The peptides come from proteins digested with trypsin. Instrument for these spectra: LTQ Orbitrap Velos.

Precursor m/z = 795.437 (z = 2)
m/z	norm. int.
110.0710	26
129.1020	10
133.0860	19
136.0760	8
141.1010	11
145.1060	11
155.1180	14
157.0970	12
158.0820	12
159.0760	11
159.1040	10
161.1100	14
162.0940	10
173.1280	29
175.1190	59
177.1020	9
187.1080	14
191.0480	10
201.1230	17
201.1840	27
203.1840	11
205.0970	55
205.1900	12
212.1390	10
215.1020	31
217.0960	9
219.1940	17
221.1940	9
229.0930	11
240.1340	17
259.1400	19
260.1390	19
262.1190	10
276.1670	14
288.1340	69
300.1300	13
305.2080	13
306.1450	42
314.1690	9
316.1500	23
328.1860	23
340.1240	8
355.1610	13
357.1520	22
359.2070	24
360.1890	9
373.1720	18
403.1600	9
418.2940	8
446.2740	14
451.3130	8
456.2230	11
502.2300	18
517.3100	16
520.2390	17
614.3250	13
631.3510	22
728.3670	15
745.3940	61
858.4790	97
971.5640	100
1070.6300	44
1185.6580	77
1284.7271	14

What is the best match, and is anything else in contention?
FGTVDVLINNAGITR (99%)

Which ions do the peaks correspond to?
- 159.0760: internal GT
- 173.1280: internal TV-CO
- 175.1190: y1
- 177.1020: a2
- 187.1080: internal VD-CO
- 201.1230: internal TV
- 205.0970: b2
- 215.1020: internal VD
- 229.0930: internal NN
- 259.1400: y2-NH3
- 276.1670: y2
- 288.1340: b3-H2O
- 300.1300: internal NNA
- 306.1450: b3
- 314.1690: internal VDV
- 316.1500: internal TVD
- 328.1860: internal DVL
- 357.1520: internal NNAG
- 373.1720: internal GTVD
- 446.2740: y4
- 502.2300: b5-H2O
- 517.3100: y5
- 520.2390: b5
- 614.3250: y6-NH3
- 631.3510: y6
- 728.3670: y7-NH3
- 745.3940: y7
- 858.4790: y8
- 971.5640: y9
- 1070.6300: y10
- 1185.6580: y11
- 1284.7271: y12

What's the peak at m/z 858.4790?
That's y8 at m/z 858.4790, in other words the last 8 residues (INNAGITR), charge 1+.